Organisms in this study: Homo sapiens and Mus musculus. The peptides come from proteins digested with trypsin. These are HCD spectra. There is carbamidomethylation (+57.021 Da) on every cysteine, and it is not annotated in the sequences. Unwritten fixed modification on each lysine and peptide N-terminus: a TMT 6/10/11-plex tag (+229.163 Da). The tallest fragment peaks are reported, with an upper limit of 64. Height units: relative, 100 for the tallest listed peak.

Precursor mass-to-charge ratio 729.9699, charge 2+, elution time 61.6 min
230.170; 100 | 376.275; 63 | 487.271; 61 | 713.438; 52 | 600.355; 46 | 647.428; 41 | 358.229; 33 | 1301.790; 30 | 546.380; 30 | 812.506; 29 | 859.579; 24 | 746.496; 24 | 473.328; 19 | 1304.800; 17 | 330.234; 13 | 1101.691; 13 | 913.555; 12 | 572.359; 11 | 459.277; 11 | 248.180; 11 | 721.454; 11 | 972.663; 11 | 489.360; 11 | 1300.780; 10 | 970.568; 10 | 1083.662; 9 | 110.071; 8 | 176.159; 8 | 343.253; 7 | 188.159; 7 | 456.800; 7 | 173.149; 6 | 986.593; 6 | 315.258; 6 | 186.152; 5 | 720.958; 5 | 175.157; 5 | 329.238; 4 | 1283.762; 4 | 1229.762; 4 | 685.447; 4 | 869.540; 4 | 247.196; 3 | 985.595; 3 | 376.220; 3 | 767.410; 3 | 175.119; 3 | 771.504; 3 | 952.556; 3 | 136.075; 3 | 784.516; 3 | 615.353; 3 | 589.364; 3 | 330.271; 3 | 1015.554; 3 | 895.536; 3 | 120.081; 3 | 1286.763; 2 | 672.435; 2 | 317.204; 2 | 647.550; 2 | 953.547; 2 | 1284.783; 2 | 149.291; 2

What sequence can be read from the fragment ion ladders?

The precursor at m/z 729.9699, charge 2+, has a neutral mass of 1457.925 Da.

Beginning at water plus a proton (19.018), read the y ions from the C-terminus:
y1 376.275: +357.257 = K(+229.16)
y2 489.360: +113.085 = L/I
y3 546.380: +57.020 = G
y4 647.428: +101.048 = T
y5 746.496: +99.068 = V
y6 859.579: +113.083 = L/I
y7 972.663: +113.084 = L/I
Remainder from the last y ion to MH+: 486.27 = possibly A + W, or E + Q, after taking off the terminal +229.16

In the b series, reading runs from the N-terminus and begins at a proton (1.007):
b1 358.229: +357.222 = Q with the terminal +229.16
b2 487.271: +129.042 = E
b3 600.355: +113.084 = L/I
b4 713.438: +113.083 = L/I
b5 812.506: +99.068 = V
b6 913.555: +101.049 = T
b7 970.568: +57.013 = G
b8 1083.662: +113.094 = L/I
Subtracting water and the last b ion from MH+: 357.26 = K(+229.16)

QEILVTGIK, calculated mass 1457.922 Da, is the peptide that was matched. The mass differences alone cannot distinguish L from I.

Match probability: 99%
Ion assignments: tag ion (230.170) | a1 (330.234) | b1 (358.229) | y1 (376.275) | a2 (459.277) | b2 (487.271) | y2 (489.360) | y3 (546.380) | a3 (572.359) | b3 (600.355) | y4 (647.428) | a4 (685.447) | b4 (713.438) | parent-18^2 (720.958) | parent-17^2 (721.454) | y5 (746.496) | a5 (784.516) | b5 (812.506) | y6 (859.579) | b6-18 (895.536) | b6 (913.555) | b7-18 (952.556) | b7-17 (953.547) | b7 (970.568) | y7 (972.663) | b8 (1083.662)